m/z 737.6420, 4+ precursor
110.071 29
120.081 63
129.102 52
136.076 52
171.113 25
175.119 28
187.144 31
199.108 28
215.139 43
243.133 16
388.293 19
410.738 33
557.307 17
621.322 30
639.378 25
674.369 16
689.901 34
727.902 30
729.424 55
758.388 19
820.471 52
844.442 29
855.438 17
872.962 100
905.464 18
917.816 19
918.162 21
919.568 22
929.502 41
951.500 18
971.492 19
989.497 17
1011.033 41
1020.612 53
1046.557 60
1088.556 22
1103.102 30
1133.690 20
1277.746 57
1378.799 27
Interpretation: LTNGEEVIAYIGGEGHNLQEHSIVLVR (prob. 90%)
Modifications: none | Monoisotopic mass: 2946.5199 Da | Mass error: +6.4 ppm | Bonds covered: 8 of 26 | Protein match: Small ribosomal subunit protein uS12 (rpsL, B2UMU4) | Protein's organism: Akkermansia muciniphila | Measured neutral mass: 2946.539 Da | Order taken from the database: L1-T2, N3-V7, G13-V26
Peak annotations: 110.07 (H immonium) | 136.08 (Y immonium) | 175.12 (y1) | 187.14 (a2) | 215.14 (b2) | 844.44 (y15(2+)) | 872.96 (y16(2+)) | 929.50 (y17(2+)) | 989.50 (b19-H2O(2+)) | 1011.03 (y18(2+)) | 1046.56 (y19(2+)) | 1103.10 (y20(2+))

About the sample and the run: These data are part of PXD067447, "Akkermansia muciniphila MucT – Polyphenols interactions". Origin (species): Akkermansia muciniphila ATCC BAA-835. Conditions of this sample: strain: MucT (ATCC BAA-835); material: cells; medium: basal medium; treatment: vehicle control; time: 12 h. Enzyme used for proteolysis: trypsin. The fragmentation method was HCD, and the measurements were made on Orbitrap Exploris 480.